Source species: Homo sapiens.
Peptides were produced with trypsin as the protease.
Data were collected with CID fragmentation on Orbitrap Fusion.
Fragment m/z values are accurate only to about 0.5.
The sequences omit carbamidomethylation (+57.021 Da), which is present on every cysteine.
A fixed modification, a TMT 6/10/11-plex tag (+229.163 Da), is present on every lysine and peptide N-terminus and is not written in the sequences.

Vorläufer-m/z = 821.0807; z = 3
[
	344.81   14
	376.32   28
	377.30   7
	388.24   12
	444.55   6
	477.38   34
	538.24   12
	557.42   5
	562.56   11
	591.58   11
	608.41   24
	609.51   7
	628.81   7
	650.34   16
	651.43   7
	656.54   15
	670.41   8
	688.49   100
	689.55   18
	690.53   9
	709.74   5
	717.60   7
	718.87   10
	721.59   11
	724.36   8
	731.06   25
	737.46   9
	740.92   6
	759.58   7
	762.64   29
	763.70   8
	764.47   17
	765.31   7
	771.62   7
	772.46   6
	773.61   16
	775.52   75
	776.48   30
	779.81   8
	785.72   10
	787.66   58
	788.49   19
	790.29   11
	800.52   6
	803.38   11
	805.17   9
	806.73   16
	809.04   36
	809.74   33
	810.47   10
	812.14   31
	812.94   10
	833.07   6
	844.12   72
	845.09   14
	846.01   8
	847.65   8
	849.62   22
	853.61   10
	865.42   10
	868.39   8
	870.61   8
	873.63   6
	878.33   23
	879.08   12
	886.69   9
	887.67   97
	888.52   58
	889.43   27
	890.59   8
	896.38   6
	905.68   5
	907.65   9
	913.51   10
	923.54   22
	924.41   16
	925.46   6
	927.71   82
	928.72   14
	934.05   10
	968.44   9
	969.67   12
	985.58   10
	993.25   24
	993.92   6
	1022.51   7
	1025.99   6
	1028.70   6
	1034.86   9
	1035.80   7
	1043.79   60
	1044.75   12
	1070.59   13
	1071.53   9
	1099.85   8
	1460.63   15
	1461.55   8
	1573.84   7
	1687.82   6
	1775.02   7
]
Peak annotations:
* 376.32 = y1
* 477.38 = y2
* 688.49 = y4
* 344.81 = y4 2+
* 775.52 = y5
* 388.24 = y5 2+
* 650.34 = b3
* 737.46 = b4
* 923.54 = b5
* 1070.59 = b6
* 1460.63 = b9
* 731.06 = b9 2+
* 1573.84 = b10
* 787.66 = b10 2+
* 844.12 = b11 2+
* 887.67 = b12 2+
* 993.25 = b14 2+
* 1043.79 = b15 2+
* 670.41 = y4-H2O
* 870.61 = y6-H2O
* 377.30 = y1 iso1
* 651.43 = b3 iso1
* 689.55 = y4 iso1
* 776.48 = y5 iso1
* 924.41 = b5 iso1
* 1071.53 = b6 iso1
* 1461.55 = b9 iso1
Shortlist:
1) CFLSWFCDDILSPNTK (confidence 99%)
PTMs: only the fixed ones
Elemental formula: C106[13C]8H171N23[15N]2O31S2
Calculated monoisotopic mass: 2460.2223 Da
Precursor error: -0.8 ppm
Backbone bonds with an ion: 10 of 15
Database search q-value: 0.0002
Precursor neutral mass: 2460.220 Da